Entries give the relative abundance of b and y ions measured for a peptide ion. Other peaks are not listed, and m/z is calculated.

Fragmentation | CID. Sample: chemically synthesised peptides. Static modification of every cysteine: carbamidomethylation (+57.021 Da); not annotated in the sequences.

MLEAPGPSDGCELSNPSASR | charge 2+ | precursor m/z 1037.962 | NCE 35
	445.212 200 "b4"
	517.273 1100 "y5"
	631.316 500 "y6"
	718.348 700 "y7"
	738.823 200 "y14++"
	767.334 100 "y15++"
	815.860 10000 "y16++"
	831.432 400 "y8"
	851.378 3201 "y17++"
	898.398 200 "b9"
	915.900 300 "y18++"
	960.474 200 "y9"
	1177.527 1000 "y11"
	1244.492 200 "b12"
	1292.554 300 "y12"
	1357.576 300 "b13"
	1444.608 300 "b14"
	1476.638 500 "y14"
	1533.660 300 "y15"
	1558.651 700 "b15"
	1630.713 1801 "y16"

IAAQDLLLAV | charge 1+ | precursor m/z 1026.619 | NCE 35
	384.224 100 "b4"
	499.251 400 "b5"
	612.335 1700 "b6"
	725.419 5801 "b7"
	838.503 6201 "b8"
	842.498 200 "y8"
	909.540 10000 "b9"

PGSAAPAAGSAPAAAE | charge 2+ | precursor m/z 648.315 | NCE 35
	219.098 1000 "y2"
	242.114 300 "b3"
	290.135 500 "y3"
	313.151 500 "b4"
	361.172 100 "y4"
	384.188 3899 "b5"
	458.225 8799 "y5"
	481.241 300 "b6"
	529.262 2800 "y6"
	552.278 1899 "b7"
	616.294 3501 "y7"
	623.315 5400 "b8"
	673.315 3701 "y8"
	680.336 1200 "b9"
	744.352 1600 "y9"
	767.368 2800 "b10"
	815.389 800 "y10"
	838.405 10000 "b11"
	912.442 6401 "y11"
	935.458 100 "b12"
	983.479 700 "y12"
	1006.495 1200 "b13"
	1054.516 100 "y13"
	1077.532 4800 "b14"
	1141.548 100 "y14"
	1148.569 2000 "b15"

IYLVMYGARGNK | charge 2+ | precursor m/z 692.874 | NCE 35
	261.156 100 "y2"
	277.155 4199 "b2"
	318.177 500 "y3"
	383.204 200 "y7++"
	390.239 3701 "b3"
	448.724 900 "y8++"
	474.278 1100 "y4"
	489.307 1100 "b4"
	498.258 1500 "y9++"
	545.315 1000 "y5"
	554.800 5298 "y10++"
	562.800 100 "b10++"
	602.337 5000 "y6"
	619.821 300 "b11++"
	620.348 900 "b5"
	636.332 3000 "y11++"
	765.400 6899 "y7"
	783.411 500 "b6"
	840.432 200 "b7"
	896.441 10000 "y8"
	911.470 200 "b8"
	995.509 4700 "y9"
	1067.571 900 "b9"
	1108.593 2400 "y10"
	1124.592 300 "b10"
	1238.635 1000 "b11"

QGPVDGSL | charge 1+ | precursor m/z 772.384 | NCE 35
	382.208 1549 "b4"
	391.182 2817 "y4"
	490.251 141 "y5"
	497.235 6479 "b5"
	554.257 986 "b6"
	587.304 10000 "y6"
	641.289 4226 "b7"
	644.325 845 "y7"

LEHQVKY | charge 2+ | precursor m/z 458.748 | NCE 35
	182.081 3101 "y1"
	243.134 2200 "b2"
	310.176 1200 "y2"
	337.685 10000 "y5++"
	368.211 8599 "b6++"
	380.193 1500 "b3"
	402.206 1200 "y6++"
	409.245 200 "y3"
	537.303 1801 "y4"
	607.320 6299 "b5"
	674.362 7100 "y5"
	735.415 3101 "b6"
	803.405 600 "y6"

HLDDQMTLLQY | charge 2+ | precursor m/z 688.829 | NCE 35
	310.140 2100 "y2"
	421.179 300 "b7++"
	423.224 1801 "y3"
	477.721 3101 "b8++"
	481.204 100 "b4"
	534.263 10000 "b9++"
	536.308 900 "y4"
	598.292 3501 "b10++"
	609.263 500 "b5"
	637.356 1000 "y5"
	740.303 1700 "b6"
	768.396 300 "y6"
	841.351 2200 "b7"
	954.435 7700 "b8"
	1067.519 5000 "b9"
	1195.578 600 "b10"

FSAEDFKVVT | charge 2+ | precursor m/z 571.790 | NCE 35
	219.134 800 "y2"
	235.108 1000 "b2"
	306.145 200 "b3"
	318.202 100 "y3"
	413.193 100 "b7++"
	435.187 1000 "b4"
	446.297 1100 "y4"
	454.740 900 "y8++"
	462.727 1801 "b8++"
	498.256 10000 "y9++"
	512.261 8599 "b9++"
	550.214 2300 "b5"
	593.366 1200 "y5"
	697.283 2200 "b6"
	708.393 2200 "y6"
	825.378 1200 "b7"
	837.435 1400 "y7"
	908.472 3101 "y8"
	924.446 6602 "b8"
	995.504 500 "y9"
	1023.515 6699 "b9"

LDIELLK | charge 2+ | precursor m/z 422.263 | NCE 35
	147.113 500 "y1"
	229.118 3799 "b2"
	260.197 400 "y2"
	308.207 200 "y5++"
	342.202 400 "b3"
	365.721 100 "y6++"
	373.281 700 "y3"
	471.245 500 "b4"
	502.324 1899 "y4"
	584.329 500 "b5"
	615.408 10000 "y5"
	697.413 600 "b6"
	730.435 3000 "y6"